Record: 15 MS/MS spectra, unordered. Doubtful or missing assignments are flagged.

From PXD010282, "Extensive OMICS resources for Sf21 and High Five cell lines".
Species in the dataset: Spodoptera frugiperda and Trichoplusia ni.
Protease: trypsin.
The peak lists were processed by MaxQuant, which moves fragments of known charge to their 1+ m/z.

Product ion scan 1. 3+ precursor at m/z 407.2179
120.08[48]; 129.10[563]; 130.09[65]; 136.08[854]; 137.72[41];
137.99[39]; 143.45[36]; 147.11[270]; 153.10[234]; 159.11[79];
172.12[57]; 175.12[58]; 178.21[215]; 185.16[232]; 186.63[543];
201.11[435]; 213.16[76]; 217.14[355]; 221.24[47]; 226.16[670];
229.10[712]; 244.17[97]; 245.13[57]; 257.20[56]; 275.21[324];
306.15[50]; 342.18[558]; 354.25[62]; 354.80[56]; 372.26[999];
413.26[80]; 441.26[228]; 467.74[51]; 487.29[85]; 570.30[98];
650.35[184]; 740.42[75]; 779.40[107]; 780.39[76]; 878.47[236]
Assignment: PMIVEYDPKK (0.99)
Modifications: none
Matched intensity: 86%
Assignments:
120.08[48] ?; 129.10[563] y1-H2O; 130.09[65] y1-NH3; 136.08[854] Y immonium; 137.72[41] ?;
137.99[39] ?; 143.45[36] ?; 147.11[270] y1; 153.10[234] ?; 159.11[79] ?;
172.12[57] ?; 175.12[58] ?; 178.21[215] ?; 185.16[232] internal IV-CO; 186.63[543] y3²⁺;
201.11[435] a2; 213.16[76] internal IV; 217.14[355] internal MI-CO; 221.24[47] ?; 226.16[670] internal PK;
229.10[712] b2; 244.17[97] ?; 245.13[57] internal MI; 257.20[56] y2-H2O; 275.21[324] y2;
306.15[50] ?; 342.18[558] b3; 354.25[62] y3-H2O; 354.80[56] ?; 372.26[999] y3;
413.26[80] a4; 441.26[228] b4; 467.74[51] ?; 487.29[85] y4; 570.30[98] b5;
650.35[184] y5; 740.42[75] ?; 779.40[107] y6; 780.39[76] ?; 878.47[236] y7

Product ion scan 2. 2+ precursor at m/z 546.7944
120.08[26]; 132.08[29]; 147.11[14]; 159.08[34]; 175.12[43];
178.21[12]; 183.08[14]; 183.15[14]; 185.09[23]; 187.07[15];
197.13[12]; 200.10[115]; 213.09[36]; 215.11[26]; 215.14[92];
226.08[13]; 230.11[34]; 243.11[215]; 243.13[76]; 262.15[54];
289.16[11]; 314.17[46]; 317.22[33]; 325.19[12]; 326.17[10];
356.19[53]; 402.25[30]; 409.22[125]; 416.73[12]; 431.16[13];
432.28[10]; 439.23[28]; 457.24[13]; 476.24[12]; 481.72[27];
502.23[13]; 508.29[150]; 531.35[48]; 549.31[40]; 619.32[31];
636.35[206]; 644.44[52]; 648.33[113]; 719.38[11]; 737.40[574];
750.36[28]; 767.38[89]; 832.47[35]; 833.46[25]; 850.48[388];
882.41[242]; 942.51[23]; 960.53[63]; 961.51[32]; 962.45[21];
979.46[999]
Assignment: [Carbamyl]-AQLTQVFSR (0.85)
Modifications: carbamylation on the N-terminus
Matched intensity: 50%
Assignments:
120.08[26] F immonium; 132.08[29] ?; 147.11[14] ?; 159.08[34] ?; 175.12[43] y1;
178.21[12] ?; 183.08[14] ?; 183.15[14] ?; 185.09[23] ?; 187.07[15] ?;
197.13[12] internal LT-H2O; 200.10[115] ?; 213.09[36] ?; 215.11[26] a2; 215.14[92] internal LT;
226.08[13] b2-NH3; 230.11[34] internal TQ; 243.11[215] b2; 243.13[76] ?; 262.15[54] y2;
289.16[11] ?; 314.17[46] ?; 317.22[33] ?; 325.19[12] ?; 326.17[10] ?;
356.19[53] b3; 402.25[30] ?; 409.22[125] y3; 416.73[12] y7-H2O²⁺; 431.16[13] ?;
432.28[10] ?; 439.23[28] b4-H2O; 457.24[13] b4; 476.24[12] ?; 481.72[27] ?;
502.23[13] ?; 508.29[150] y4; 531.35[48] ?; 549.31[40] ?; 619.32[31] y5-NH3;
636.35[206] y5; 644.44[52] ?; 648.33[113] ?; 719.38[11] y6-H2O; 737.40[574] y6;
750.36[28] ?; 767.38[89] ?; 832.47[35] y7-H2O; 833.46[25] y7-NH3; 850.48[388] y7;
882.41[242] ?; 942.51[23] ?; 960.53[63] y8-H2O; 961.51[32] y8-NH3; 962.45[21] ?;
979.46[999] ?

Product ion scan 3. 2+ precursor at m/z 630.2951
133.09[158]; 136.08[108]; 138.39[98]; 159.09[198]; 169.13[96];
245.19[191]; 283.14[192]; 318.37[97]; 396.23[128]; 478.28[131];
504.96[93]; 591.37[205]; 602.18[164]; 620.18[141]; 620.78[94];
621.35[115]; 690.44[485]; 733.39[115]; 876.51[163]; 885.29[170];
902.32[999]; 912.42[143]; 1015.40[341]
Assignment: EN[Deamidated]MEDPANIIL (0.55)
Assignments:
133.09[158] ?; 136.08[108] ?; 138.39[98] ?; 159.09[198] ?; 169.13[96] ?;
245.19[191] y2; 283.14[192] internal PAN; 318.37[97] ?; 396.23[128] internal PANI; 478.28[131] ?;
504.96[93] ?; 591.37[205] ?; 602.18[164] b5-H2O; 620.18[141] b5; 620.78[94] ?;
621.35[115] ?; 690.44[485] ?; 733.39[115] ?; 876.51[163] ?; 885.29[170] b8-NH3;
902.32[999] b8; 912.42[143] ?; 1015.40[341] b9

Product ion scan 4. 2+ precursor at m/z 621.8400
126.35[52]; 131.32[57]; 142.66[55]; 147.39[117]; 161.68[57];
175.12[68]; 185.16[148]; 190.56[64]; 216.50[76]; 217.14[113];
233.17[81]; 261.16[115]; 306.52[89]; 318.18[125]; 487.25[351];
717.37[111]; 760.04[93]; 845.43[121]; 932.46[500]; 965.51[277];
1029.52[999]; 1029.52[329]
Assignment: LVPSQNLM[Oxidation]APR isolated at M+1 (0.95)
Modifications: oxidation on M8
Matched intensity: 56%
Assignments:
126.35[52] ?; 131.32[57] ?; 142.66[55] ?; 147.39[117] ?; 161.68[57] ?;
175.12[68] y1; 185.16[148] a2; 190.56[64] ?; 216.50[76] ?; 217.14[113] ?;
233.17[81] ?; 261.16[115] ?; 306.52[89] ?; 318.18[125] ?; 487.25[351] ?;
717.37[111] y6; 760.04[93] ?; 845.43[121] y7; 932.46[500] y8; 965.51[277] y9-CH4SO;
1029.52[999] y9; 1029.52[329] ?

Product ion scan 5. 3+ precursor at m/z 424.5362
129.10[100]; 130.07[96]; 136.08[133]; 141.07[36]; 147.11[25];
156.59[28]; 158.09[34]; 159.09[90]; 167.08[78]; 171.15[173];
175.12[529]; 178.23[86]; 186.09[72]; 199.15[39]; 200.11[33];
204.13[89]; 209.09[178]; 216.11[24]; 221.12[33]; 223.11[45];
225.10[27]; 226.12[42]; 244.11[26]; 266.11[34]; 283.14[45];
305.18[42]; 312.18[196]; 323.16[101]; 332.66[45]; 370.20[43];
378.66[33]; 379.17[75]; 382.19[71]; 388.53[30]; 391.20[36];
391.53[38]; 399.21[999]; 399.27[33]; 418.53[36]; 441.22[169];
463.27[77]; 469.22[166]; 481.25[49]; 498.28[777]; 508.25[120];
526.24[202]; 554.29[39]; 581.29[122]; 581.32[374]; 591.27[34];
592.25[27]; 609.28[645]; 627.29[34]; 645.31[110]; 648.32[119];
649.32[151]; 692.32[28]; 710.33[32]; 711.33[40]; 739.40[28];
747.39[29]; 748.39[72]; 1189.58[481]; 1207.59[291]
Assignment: KN[Ammonia-loss]GWGTM[Oxidation]VSHR (0.75)
Assignments:
129.10[100] ?; 130.07[96] ?; 136.08[133] ?; 141.07[36] ?; 147.11[25] ?;
156.59[28] y2²⁺; 158.09[34] y1-NH3; 159.09[90] W immonium; 167.08[78] ?; 171.15[173] ?;
175.12[529] y1; 178.23[86] ?; 186.09[72] ?; 199.15[39] ?; 200.11[33] y3²⁺;
204.13[89] ?; 209.09[178] b2-NH3; 216.11[24] internal GW-CO; 221.12[33] ?; 223.11[45] ?;
225.10[27] internal SH; 226.12[42] b2; 244.11[26] internal GW; 266.11[34] b3-NH3; 283.14[45] b3;
305.18[42] ?; 312.18[196] y2; 323.16[101] y5²⁺; 332.66[45] ?; 370.20[43] ?;
378.66[33] b7-H2O²⁺; 379.17[75] ?; 382.19[71] y3-NH3; 388.53[30] ?; 391.20[36] ?;
391.53[38] ?; 399.21[999] y3; 399.27[33] ?; 418.53[36] prec-H2O³⁺; 441.22[169] a4;
463.27[77] ?; 469.22[166] b4; 481.25[49] y4-NH3; 498.28[777] y4; 508.25[120] ?;
526.24[202] b5; 554.29[39] ?; 581.29[122] ?; 581.32[374] y5-CH4SO; 591.27[34] ?;
592.25[27] ?; 609.28[645] b6-H2O; 627.29[34] b6; 645.31[110] y5; 648.32[119] ?;
649.32[151] ?; 692.32[28] ?; 710.33[32] b7-CH4SO; 711.33[40] ?; 739.40[28] ?;
747.39[29] ?; 748.39[72] ?; 1189.58[481] ?; 1207.59[291] ?

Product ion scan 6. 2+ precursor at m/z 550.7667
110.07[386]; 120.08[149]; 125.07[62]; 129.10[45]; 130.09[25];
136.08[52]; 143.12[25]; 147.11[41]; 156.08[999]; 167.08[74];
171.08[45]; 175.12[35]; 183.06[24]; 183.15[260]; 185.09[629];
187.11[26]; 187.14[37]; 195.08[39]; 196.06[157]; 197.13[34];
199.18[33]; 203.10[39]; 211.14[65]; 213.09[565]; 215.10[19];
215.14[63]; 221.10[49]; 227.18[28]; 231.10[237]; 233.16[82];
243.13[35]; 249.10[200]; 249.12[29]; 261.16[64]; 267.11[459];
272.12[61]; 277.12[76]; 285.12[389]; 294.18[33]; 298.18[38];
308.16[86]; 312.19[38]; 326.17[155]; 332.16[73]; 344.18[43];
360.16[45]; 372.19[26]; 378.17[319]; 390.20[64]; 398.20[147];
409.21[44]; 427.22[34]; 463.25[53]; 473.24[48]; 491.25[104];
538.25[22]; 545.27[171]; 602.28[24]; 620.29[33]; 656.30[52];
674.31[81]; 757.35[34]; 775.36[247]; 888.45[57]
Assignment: DPITEFIEH (0.99)
Modifications: none
Matched intensity: 84%
Cleavage: one end was not made by the enzyme
Assignments:
110.07[386] H immonium; 120.08[149] F immonium; 125.07[62] ?; 129.10[45] ?; 130.09[25] ?;
136.08[52] ?; 143.12[25] ?; 147.11[41] ?; 156.08[999] y1; 167.08[74] ?;
171.08[45] ?; 175.12[35] ?; 183.06[24] ?; 183.15[260] internal PI-CO; 185.09[629] a2;
187.11[26] ?; 187.14[37] internal IT-CO; 195.08[39] b2-H2O; 196.06[157] ?; 197.13[34] internal IT-H2O;
199.18[33] ?; 203.10[39] internal TE-CO; 211.14[65] internal PI; 213.09[565] b2; 215.10[19] ?;
215.14[63] internal IT; 221.10[49] ?; 227.18[28] ?; 231.10[237] internal TE; 233.16[82] internal FI-CO;
243.13[35] internal IE; 249.10[200] ?; 249.12[29] internal EF-CO; 261.16[64] internal FI; 267.11[459] y2-H2O;
272.12[61] ?; 277.12[76] internal EF; 285.12[389] y2; 294.18[33] internal PIT-H2O; 298.18[38] a3;
308.16[86] b3-H2O; 312.19[38] internal PIT; 326.17[155] b3; 332.16[73] ?; 344.18[43] internal ITE;
360.16[45] internal TEF-H2O; 372.19[26] internal EFI-H2O; 378.17[319] internal TEF; 390.20[64] internal EFI; 398.20[147] y3;
409.21[44] b4-H2O; 427.22[34] b4; 463.25[53] ?; 473.24[48] ?; 491.25[104] internal ITEF;
538.25[22] b5-H2O; 545.27[171] y4; 602.28[24] ?; 620.29[33] ?; 656.30[52] y5-H2O;
674.31[81] y5; 757.35[34] y6-H2O; 775.36[247] y6; 888.45[57] y7

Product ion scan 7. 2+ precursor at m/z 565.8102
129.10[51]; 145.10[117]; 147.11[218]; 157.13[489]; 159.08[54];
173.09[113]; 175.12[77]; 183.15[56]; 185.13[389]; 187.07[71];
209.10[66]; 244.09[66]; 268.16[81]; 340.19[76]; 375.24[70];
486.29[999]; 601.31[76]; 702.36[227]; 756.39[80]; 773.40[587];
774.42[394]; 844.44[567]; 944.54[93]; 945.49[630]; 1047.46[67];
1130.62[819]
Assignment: ALTAATDPLEK isolated at M+1 (0.99)
Modifications: none
Matched intensity: 71%
Assignments:
129.10[51] y1-H2O; 145.10[117] internal TA-CO; 147.11[218] y1; 157.13[489] a2; 159.08[54] ?;
173.09[113] internal TA; 175.12[77] ?; 183.15[56] ?; 185.13[389] b2; 187.07[71] ?;
209.10[66] ?; 244.09[66] ?; 268.16[81] b3-H2O; 340.19[76] internal PLE; 375.24[70] ?;
486.29[999] y4; 601.31[76] y5; 702.36[227] y6; 756.39[80] ?; 773.40[587] y7;
774.42[394] ?; 844.44[567] y8; 944.54[93] ?; 945.49[630] y9; 1047.46[67] ?;
1130.62[819] ?

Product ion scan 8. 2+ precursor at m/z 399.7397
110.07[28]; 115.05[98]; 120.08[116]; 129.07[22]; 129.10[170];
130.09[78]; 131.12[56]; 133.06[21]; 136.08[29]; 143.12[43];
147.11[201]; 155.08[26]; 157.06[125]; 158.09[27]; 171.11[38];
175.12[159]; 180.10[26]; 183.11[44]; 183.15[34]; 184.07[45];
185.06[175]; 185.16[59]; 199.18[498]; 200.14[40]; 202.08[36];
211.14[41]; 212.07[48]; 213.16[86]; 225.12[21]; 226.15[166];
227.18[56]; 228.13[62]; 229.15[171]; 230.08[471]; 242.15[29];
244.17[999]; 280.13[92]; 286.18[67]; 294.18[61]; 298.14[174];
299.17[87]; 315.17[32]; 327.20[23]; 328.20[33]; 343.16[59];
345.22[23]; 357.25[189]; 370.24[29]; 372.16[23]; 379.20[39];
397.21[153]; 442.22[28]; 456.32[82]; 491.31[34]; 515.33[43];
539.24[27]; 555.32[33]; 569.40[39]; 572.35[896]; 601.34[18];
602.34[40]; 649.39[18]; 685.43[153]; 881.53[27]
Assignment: NN[Deamidated]IVIPK (0.60); alternatively N[Deamidated]NIVIPK (0.40)
Assignments for the first candidate:
110.07[28] ?; 115.05[98] ?; 120.08[116] ?; 129.07[22] ?; 129.10[170] y1-H2O;
130.09[78] y1-NH3; 131.12[56] ?; 133.06[21] ?; 136.08[29] ?; 143.12[43] ?;
147.11[201] y1; 155.08[26] ?; 157.06[125] ?; 158.09[27] ?; 171.11[38] ?;
175.12[159] ?; 180.10[26] ?; 183.11[44] ?; 183.15[34] ?; 184.07[45] ?;
185.06[175] ?; 185.16[59] ?; 199.18[498] ?; 200.14[40] ?; 202.08[36] a2;
211.14[41] ?; 212.07[48] b2-H2O; 213.16[86] ?; 225.12[21] ?; 226.15[166] y2-H2O;
227.18[56] ?; 228.13[62] ?; 229.15[171] ?; 230.08[471] b2; 242.15[29] ?;
244.17[999] y2; 280.13[92] ?; 286.18[67] ?; 294.18[61] ?; 298.14[174] ?;
299.17[87] ?; 315.17[32] a3; 327.20[23] ?; 328.20[33] ?; 343.16[59] b3;
345.22[23] ?; 357.25[189] y3; 370.24[29] ?; 372.16[23] ?; 379.20[39] ?;
397.21[153] ?; 442.22[28] ?; 456.32[82] y4; 491.31[34] ?; 515.33[43] ?;
539.24[27] ?; 555.32[33] ?; 569.40[39] y5; 572.35[896] ?; 601.34[18] ?;
602.34[40] ?; 649.39[18] ?; 685.43[153] ?; 881.53[27] ?

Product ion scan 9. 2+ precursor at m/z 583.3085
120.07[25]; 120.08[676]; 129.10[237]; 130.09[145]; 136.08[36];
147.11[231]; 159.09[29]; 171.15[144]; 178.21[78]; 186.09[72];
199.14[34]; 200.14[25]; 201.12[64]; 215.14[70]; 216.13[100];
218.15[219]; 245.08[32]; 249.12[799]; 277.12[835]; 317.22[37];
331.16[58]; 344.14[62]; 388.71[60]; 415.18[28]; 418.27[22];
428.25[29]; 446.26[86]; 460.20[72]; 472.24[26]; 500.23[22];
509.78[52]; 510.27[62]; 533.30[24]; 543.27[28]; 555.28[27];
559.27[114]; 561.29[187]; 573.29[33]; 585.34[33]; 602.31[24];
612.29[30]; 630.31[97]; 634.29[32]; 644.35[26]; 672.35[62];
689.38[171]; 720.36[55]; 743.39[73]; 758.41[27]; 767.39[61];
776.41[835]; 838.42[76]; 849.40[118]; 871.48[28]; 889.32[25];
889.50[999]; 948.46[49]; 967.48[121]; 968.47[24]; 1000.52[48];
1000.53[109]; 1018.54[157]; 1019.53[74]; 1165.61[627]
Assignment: FEISKDEVAK (0.99)
Modifications: none
Matched intensity: 83%
Cleavage: one end was not made by the enzyme
Assignments:
120.07[25] ?; 120.08[676] F immonium; 129.10[237] y1-H2O; 130.09[145] y1-NH3; 136.08[36] ?;
147.11[231] y1; 159.09[29] ?; 171.15[144] ?; 178.21[78] ?; 186.09[72] ?;
199.14[34] ?; 200.14[25] y2-H2O; 201.12[64] y2-NH3; 215.14[70] ?; 216.13[100] internal SK;
218.15[219] y2; 245.08[32] internal DE; 249.12[799] a2; 277.12[835] b2; 317.22[37] y3;
331.16[58] internal SKD; 344.14[62] internal DEV; 388.71[60] y7²⁺; 415.18[28] internal DEVA; 418.27[22] ?;
428.25[29] y4-H2O; 446.26[86] y4; 460.20[72] internal SKDE; 472.24[26] internal KDEV; 500.23[22] ?;
509.78[52] y9²⁺; 510.27[62] ?; 533.30[24] ?; 543.27[28] y5-H2O; 555.28[27] ?;
559.27[114] ?; 561.29[187] y5; 573.29[33] ?; 585.34[33] ?; 602.31[24] ?;
612.29[30] ?; 630.31[97] ?; 634.29[32] ?; 644.35[26] ?; 672.35[62] y6-NH3;
689.38[171] y6; 720.36[55] b6; 743.39[73] ?; 758.41[27] y7-H2O; 767.39[61] ?;
776.41[835] y7; 838.42[76] ?; 849.40[118] b7; 871.48[28] y8-H2O; 889.32[25] ?;
889.50[999] y8; 948.46[49] b8; 967.48[121] ?; 968.47[24] ?; 1000.52[48] ?;
1000.53[109] y9-H2O; 1018.54[157] y9; 1019.53[74] ?; 1165.61[627] prec

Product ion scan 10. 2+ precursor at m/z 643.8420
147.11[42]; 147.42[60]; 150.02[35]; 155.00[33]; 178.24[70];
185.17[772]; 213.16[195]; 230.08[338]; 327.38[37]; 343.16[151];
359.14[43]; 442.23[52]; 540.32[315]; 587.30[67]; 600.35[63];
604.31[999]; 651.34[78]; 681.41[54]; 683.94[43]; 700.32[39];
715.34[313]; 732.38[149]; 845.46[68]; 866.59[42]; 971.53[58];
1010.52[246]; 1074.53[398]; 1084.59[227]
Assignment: LVN[Deamidated]NIQPNM[Oxidation]VK (0.55); alternatively LVNN[Deamidated]IQPNM[Oxidation]VK (0.40)
Assignments for the first candidate:
147.11[42] y1; 147.42[60] ?; 150.02[35] ?; 155.00[33] ?; 178.24[70] ?;
185.17[772] a2; 213.16[195] b2; 230.08[338] internal N[Deamidated]N; 327.38[37] ?; 343.16[151] internal N[Deamidated]NI;
359.14[43] internal PNM[Oxidation]; 442.23[52] b4; 540.32[315] y5-CH4SO; 587.30[67] y10²⁺; 600.35[63] ?;
604.31[999] y5; 651.34[78] ?; 681.41[54] ?; 683.94[43] ?; 700.32[39] ?;
715.34[313] y6-NH3; 732.38[149] y6; 845.46[68] y7; 866.59[42] ?; 971.53[58] ?;
1010.52[246] ?; 1074.53[398] y9; 1084.59[227] ?

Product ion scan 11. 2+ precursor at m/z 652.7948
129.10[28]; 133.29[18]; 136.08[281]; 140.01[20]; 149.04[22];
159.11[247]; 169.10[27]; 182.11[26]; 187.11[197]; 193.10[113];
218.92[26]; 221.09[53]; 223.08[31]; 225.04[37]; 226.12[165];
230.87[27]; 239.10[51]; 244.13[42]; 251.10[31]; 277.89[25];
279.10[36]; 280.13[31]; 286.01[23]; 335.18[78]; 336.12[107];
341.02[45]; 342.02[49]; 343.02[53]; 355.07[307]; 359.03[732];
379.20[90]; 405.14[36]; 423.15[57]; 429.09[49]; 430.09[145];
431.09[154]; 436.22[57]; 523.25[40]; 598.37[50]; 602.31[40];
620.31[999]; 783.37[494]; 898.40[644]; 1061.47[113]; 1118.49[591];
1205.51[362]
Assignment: VSGYDYPSTGMK (0.99)
Modifications: none
Matched intensity: 68%
Cleavage: one end was not made by the enzyme
Assignments:
129.10[28] y1-H2O; 133.29[18] ?; 136.08[281] Y immonium; 140.01[20] ?; 149.04[22] ?;
159.11[247] a2; 169.10[27] b2-H2O; 182.11[26] ?; 187.11[197] b2; 193.10[113] ?;
218.92[26] ?; 221.09[53] ?; 223.08[31] ?; 225.04[37] ?; 226.12[165] b3-H2O;
230.87[27] ?; 239.10[51] ?; 244.13[42] b3; 251.10[31] internal YD-CO; 277.89[25] ?;
279.10[36] internal YD; 280.13[31] ?; 286.01[23] ?; 335.18[78] y3; 336.12[107] internal GYD;
341.02[45] ?; 342.02[49] ?; 343.02[53] ?; 355.07[307] ?; 359.03[732] ?;
379.20[90] ?; 405.14[36] ?; 423.15[57] internal SGYD; 429.09[49] ?; 430.09[145] ?;
431.09[154] ?; 436.22[57] y4; 523.25[40] y5; 598.37[50] ?; 602.31[40] y6-H2O;
620.31[999] y6; 783.37[494] y7; 898.40[644] y8; 1061.47[113] y9; 1118.49[591] y10;
1205.51[362] y11

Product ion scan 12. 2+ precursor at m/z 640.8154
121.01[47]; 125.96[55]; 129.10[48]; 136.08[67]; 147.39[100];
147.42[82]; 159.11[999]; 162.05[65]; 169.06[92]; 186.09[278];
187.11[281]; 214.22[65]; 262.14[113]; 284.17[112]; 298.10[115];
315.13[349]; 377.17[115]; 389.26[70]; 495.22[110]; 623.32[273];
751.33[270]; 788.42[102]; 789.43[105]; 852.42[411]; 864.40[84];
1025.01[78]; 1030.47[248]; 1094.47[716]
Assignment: ANEIASTM[Oxidation]AIDK isolated at M+1 (0.80)
Assignments:
121.01[47] ?; 125.96[55] ?; 129.10[48] y1-H2O; 136.08[67] ?; 147.39[100] ?;
147.42[82] ?; 159.11[999] ?; 162.05[65] ?; 169.06[92] b2-NH3; 186.09[278] b2;
187.11[281] ?; 214.22[65] ?; 262.14[113] y2; 284.17[112] ?; 298.10[115] b3-NH3;
315.13[349] b3; 377.17[115] ?; 389.26[70] ?; 495.22[110] ?; 623.32[273] ?;
751.33[270] ?; 788.42[102] y8-CH4SO; 789.43[105] y8-CH4SO+i; 852.42[411] y8; 864.40[84] ?;
1025.01[78] ?; 1030.47[248] ?; 1094.47[716] ?

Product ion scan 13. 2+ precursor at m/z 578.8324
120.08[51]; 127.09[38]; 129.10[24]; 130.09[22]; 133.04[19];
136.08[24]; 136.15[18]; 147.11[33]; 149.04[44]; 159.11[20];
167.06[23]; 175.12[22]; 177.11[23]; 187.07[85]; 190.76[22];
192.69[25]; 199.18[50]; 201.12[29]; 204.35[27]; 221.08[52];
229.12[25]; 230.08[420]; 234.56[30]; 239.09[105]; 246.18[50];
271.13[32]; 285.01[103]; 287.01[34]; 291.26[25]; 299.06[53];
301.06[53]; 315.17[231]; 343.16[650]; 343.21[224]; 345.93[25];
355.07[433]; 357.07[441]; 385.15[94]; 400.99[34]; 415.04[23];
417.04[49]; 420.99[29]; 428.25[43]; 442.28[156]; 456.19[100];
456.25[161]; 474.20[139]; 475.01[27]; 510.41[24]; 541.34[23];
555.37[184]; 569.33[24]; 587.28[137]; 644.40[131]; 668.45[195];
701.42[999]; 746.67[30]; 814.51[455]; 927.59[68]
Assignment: [Carbamyl]-GELIGGLDIVK (0.85)
Modifications: carbamylation on the N-terminus
Matched intensity: 47%
Assignments:
120.08[51] ?; 127.09[38] ?; 129.10[24] y1-H2O; 130.09[22] y1-NH3; 133.04[19] ?;
136.08[24] ?; 136.15[18] ?; 147.11[33] y1; 149.04[44] ?; 159.11[20] ?;
167.06[23] ?; 175.12[22] ?; 177.11[23] ?; 187.07[85] ?; 190.76[22] ?;
192.69[25] ?; 199.18[50] ?; 201.12[29] internal LD-CO; 204.35[27] ?; 221.08[52] ?;
229.12[25] internal LD; 230.08[420] b2; 234.56[30] ?; 239.09[105] ?; 246.18[50] y2;
271.13[32] ?; 285.01[103] ?; 287.01[34] ?; 291.26[25] ?; 299.06[53] ?;
301.06[53] ?; 315.17[231] a3; 343.16[650] b3; 343.21[224] ?; 345.93[25] ?;
355.07[433] ?; 357.07[441] ?; 385.15[94] ?; 400.99[34] ?; 415.04[23] ?;
417.04[49] ?; 420.99[29] ?; 428.25[43] ?; 442.28[156] ?; 456.19[100] ?;
456.25[161] ?; 474.20[139] ?; 475.01[27] ?; 510.41[24] ?; 541.34[23] ?;
555.37[184] ?; 569.33[24] ?; 587.28[137] ?; 644.40[131] y6; 668.45[195] ?;
701.42[999] y7; 746.67[30] ?; 814.51[455] y8; 927.59[68] y9

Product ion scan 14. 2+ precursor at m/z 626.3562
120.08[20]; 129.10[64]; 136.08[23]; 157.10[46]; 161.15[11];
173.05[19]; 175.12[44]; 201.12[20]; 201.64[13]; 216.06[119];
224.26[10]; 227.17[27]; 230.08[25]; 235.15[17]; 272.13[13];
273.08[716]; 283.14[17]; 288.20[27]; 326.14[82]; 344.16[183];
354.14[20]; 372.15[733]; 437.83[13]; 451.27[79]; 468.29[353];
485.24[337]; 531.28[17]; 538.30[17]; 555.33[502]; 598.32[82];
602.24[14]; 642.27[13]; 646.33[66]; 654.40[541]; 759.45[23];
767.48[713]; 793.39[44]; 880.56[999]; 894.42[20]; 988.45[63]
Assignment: [Carbamyl]-GDGVILVSPPVR (0.85)
Modifications: carbamylation on the N-terminus
Matched intensity: 91%
Assignments:
120.08[20] ?; 129.10[64] internal GV-CO; 136.08[23] ?; 157.10[46] internal GV; 161.15[11] ?;
173.05[19] internal DG; 175.12[44] y1; 201.12[20] ?; 201.64[13] ?; 216.06[119] b2;
224.26[10] ?; 227.17[27] internal IL; 230.08[25] ?; 235.15[17] ?; 272.13[13] internal DGV;
273.08[716] b3; 283.14[17] ?; 288.20[27] ?; 326.14[82] ?; 344.16[183] a4;
354.14[20] b4-H2O; 372.15[733] b4; 437.83[13] ?; 451.27[79] y4-NH3; 468.29[353] y4;
485.24[337] b5; 531.28[17] ?; 538.30[17] y5-NH3; 555.33[502] y5; 598.32[82] b6;
602.24[14] ?; 642.27[13] ?; 646.33[66] ?; 654.40[541] y6; 759.45[23] ?;
767.48[713] y7; 793.39[44] ?; 880.56[999] y8; 894.42[20] ?; 988.45[63] ?

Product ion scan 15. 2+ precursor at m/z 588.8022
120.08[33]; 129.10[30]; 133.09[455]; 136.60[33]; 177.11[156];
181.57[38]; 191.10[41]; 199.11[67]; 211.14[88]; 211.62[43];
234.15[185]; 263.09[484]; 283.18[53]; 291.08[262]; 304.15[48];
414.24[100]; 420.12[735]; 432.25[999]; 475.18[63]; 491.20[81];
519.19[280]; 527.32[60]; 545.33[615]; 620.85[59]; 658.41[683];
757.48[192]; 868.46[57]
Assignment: C[Pyro-carbamidomethyl]FEVLLPTSK (0.75)
Assignments:
120.08[33] F immonium; 129.10[30] y1-H2O; 133.09[455] ?; 136.60[33] ?; 177.11[156] ?;
181.57[38] ?; 191.10[41] ?; 199.11[67] internal PT; 211.14[88] internal LP; 211.62[43] ?;
234.15[185] y2; 263.09[484] a2; 283.18[53] ?; 291.08[262] b2; 304.15[48] ?;
414.24[100] y4-H2O; 420.12[735] b3; 432.25[999] y4; 475.18[63] ?; 491.20[81] a4;
519.19[280] b4; 527.32[60] y5-H2O; 545.33[615] y5; 620.85[59] ?; 658.41[683] y6;
757.48[192] y7; 868.46[57] ?